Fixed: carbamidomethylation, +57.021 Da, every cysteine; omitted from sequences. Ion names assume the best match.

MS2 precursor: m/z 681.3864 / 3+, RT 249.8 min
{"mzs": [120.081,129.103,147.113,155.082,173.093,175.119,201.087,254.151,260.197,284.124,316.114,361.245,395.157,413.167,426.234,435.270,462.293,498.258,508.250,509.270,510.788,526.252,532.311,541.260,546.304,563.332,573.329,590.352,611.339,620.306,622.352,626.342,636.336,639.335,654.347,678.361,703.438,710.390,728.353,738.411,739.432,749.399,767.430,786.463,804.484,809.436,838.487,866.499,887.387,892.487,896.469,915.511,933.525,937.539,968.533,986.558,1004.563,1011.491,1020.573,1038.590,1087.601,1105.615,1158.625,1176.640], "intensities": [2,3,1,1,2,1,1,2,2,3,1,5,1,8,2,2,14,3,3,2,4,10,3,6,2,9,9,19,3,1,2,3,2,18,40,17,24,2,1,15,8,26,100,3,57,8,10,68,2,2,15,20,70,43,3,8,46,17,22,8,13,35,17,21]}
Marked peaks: 147.113 = y1; 260.197 = y2; 361.245 = y3; 462.293 = y4; 590.352 = y5; 703.438 = y6; 804.484 = y7; 933.525 = y8; 1004.563 = y9; 1105.615 = y10; 1176.640 = y11; 541.260 = b5; 654.347 = b6; 767.430 = b7; 866.499 = b8; 937.539 = b9; 1038.590 = b10; 129.103 = y1-H2O; 573.329 = y5-NH3; 915.511 = y8-H2O; 986.558 = y9-H2O; 1087.601 = y10-H2O; 636.336 = b6-H2O; 1020.573 = b10-H2O; 510.788 = b10-H2O^2+; 546.304 = b11-H2O^2+; 739.432 = a7; 155.082 = PG internal; 173.093 = AT internal; 201.087 = AE internal; 284.124 = PGE internal; 316.114 = GEE internal; 413.167 = PGEE internal; 526.252 = PGEEI internal; 639.335 = PGEEIL internal
Peptide call: KPGEEILVATAETLQTTLK
Match probability: 99%
Runners-up: nothing close
Chemical formula: C90H156N22O31; Theoretical neutral mass: 2041.1307 Da; Bonds covered: 14 of 18

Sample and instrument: The study covers Homo sapiens and Toxoplasma gondii RH. Sample details: strain: RH AP2XII-1 mAID / AP2XI-2 mAID; material: infected human foreskin fibroblast cells; genotype: AP2XII-1 and AP2XI-2 conditional double knockdown (auxin-inducible degron); treatment: indole-3-acetic acid (AP2 depletion); time: 48 h; medium: DMEM with 10% fetal bovine serum. Proteolysis was carried out with trypsin. Which instrument? Q Exactive HF.